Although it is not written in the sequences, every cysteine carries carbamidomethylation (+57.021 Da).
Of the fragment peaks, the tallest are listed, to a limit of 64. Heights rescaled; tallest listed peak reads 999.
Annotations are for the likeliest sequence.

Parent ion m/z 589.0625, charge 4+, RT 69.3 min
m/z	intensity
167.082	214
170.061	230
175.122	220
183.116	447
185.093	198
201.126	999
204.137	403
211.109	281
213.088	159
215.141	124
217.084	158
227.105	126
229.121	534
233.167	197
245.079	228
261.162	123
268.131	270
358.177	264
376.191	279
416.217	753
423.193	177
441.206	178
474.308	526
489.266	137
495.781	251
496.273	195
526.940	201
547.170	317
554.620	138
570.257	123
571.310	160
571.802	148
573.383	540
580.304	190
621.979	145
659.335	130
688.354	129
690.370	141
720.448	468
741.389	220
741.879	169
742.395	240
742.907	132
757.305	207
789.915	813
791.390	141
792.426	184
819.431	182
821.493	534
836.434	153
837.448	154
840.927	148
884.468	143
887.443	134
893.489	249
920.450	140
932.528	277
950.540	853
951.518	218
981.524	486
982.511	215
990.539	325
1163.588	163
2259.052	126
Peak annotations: y_2 +GK = 204.137, y_4 +PD = 416.217, y_6 +KD = 659.335, y_8 +EV = 887.443, y_14^2+ = 741.389, y_15^2+ +P = 789.915, y_15^3+ = 526.940, y_18^3+ +PST = 621.979, b_2 +EV = 229.121, b_3 +F = 376.191, b_4 +L = 489.266, b_2-18 = 211.109, b_3-18 = 358.177, a_2 = 201.126
Proposed peptides:
* EVFLPSTPGLGMHVEVKDPDGK via the M+1 peak, 0.90
Modified residues: none | Calculated monoisotopic mass: 2351.1831 Da | Explained intensity: 31% | Precursor neutral mass: 2352.221 Da (M+1 peak) | Order not shown by the fragments: E1-V2, P5-T7, G9-V14, E15-V16, K17-D18, P19-D20, G21-K22

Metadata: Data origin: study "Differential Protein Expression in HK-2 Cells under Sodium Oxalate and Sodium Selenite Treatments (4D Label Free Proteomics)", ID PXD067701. organism=Homo sapiens. The proteins underwent trypsin digestion. The spectra come from Q Exactive, and fragmentation was by HCD.